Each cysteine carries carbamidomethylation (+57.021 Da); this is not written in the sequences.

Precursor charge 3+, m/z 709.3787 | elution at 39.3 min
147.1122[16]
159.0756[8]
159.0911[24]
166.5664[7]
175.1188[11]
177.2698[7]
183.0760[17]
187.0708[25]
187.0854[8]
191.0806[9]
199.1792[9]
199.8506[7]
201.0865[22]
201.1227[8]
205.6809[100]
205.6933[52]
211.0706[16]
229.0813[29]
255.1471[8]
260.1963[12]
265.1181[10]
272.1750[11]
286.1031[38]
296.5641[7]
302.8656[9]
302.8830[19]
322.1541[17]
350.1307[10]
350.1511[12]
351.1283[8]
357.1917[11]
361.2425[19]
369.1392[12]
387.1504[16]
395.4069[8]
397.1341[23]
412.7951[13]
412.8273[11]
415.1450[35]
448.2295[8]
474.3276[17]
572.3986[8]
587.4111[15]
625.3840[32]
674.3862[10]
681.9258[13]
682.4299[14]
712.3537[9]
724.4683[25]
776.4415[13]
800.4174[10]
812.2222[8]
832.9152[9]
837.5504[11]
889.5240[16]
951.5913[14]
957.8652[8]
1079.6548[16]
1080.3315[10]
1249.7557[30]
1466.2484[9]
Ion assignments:
* 147.1122 = y1
* 260.1963 = y2
* 361.2425 = y3
* 474.3276 = y4
* 587.4111 = y5
* 724.4683 = y6
* 837.5504 = y7
* 951.5913 = y8
* 1079.6548 = y9
* 1249.7557 = y11
* 625.3840 = y11++
* 681.9258 = y12++
* 229.0813 = b2
* 286.1031 = b3
* 415.1450 = b4
* 211.0706 = b2-H2O
* 397.1341 = b4-H2O
* 201.0865 = a2
* 387.1504 = a4
* 159.0756 = internal GE-CO
* 187.0708 = internal GE
* 322.1541 = internal YW-CO
* 350.1307 = internal GEY
* 350.1511 = internal YW
* 357.1917 = internal WLG
* 159.0911 = immonium W
* 682.4299 = y12++ M+1
Candidate sequences:
1. [Acetyl]-ADGEYWLGLQNLHLLTLK	0.85
Modified residues: acetylation on the N-terminus
Elemental formula: C99H152N24O28
Calculated monoisotopic mass: 2125.1208 Da
Share of listed intensity explained: 52%
Backbone bonds with an ion: 14 of 17
Protein match: Microfibril-associated glycoprotein 4 (Mfap4, Q9D1H9)
Residues: 108-125
Residues whose order the peaks leave open: A1-D2, Y5-W6, G8-L9

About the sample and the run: Sample origin: Mus musculus. Experimental condition: treatment: anti-MCCA antibody pull-down. The peptides come from proteins digested with trypsin. For these measurements the instrument was Q Exactive and fragmentation was done by HCD.